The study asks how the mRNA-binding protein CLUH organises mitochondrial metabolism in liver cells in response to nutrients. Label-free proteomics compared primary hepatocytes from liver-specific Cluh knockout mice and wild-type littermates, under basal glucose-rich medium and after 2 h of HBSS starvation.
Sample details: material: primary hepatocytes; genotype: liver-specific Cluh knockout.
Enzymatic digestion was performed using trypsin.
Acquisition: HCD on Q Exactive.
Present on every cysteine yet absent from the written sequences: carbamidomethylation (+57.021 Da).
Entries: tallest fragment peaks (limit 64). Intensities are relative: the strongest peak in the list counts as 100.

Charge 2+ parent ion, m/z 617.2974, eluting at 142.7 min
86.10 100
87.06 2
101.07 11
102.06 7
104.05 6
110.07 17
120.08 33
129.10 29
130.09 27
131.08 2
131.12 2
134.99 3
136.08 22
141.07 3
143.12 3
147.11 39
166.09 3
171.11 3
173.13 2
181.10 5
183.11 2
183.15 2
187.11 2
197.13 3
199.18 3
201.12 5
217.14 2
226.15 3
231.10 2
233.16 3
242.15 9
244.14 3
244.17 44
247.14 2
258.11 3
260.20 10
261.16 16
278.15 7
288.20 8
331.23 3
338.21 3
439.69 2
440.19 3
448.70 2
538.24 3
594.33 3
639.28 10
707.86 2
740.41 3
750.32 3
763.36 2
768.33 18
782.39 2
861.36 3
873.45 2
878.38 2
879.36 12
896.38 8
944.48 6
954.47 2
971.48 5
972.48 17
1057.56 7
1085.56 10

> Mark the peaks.
immonium L/I 86.10
immonium Q 101.07
immonium E 102.06
immonium M 104.05
y1-H2O 129.10
y1-NH3 130.09
y1 147.11
a2 197.13
internal ET 231.10
internal LQ 242.15
internal QE 258.11
y2 278.15
b3 338.21
y7-H2O(2+) 439.69
y7(2+) 448.70
y4 538.24
y5 639.28
y6-H2O 750.32
y6 768.33
y7-H2O 878.38
y7-NH3 879.36
y7 896.38

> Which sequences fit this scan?
[-17.0265]-QLLQETEMMK [secure]

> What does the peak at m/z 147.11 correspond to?
The ion observed at m/z 147.11 is y1. It represents the last residue (K), charge 1+.

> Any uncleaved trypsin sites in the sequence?
None present.

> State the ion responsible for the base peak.
The signal at m/z 86.10 corresponds to immonium L/I, namely the immonium ion of leucine or isoleucine.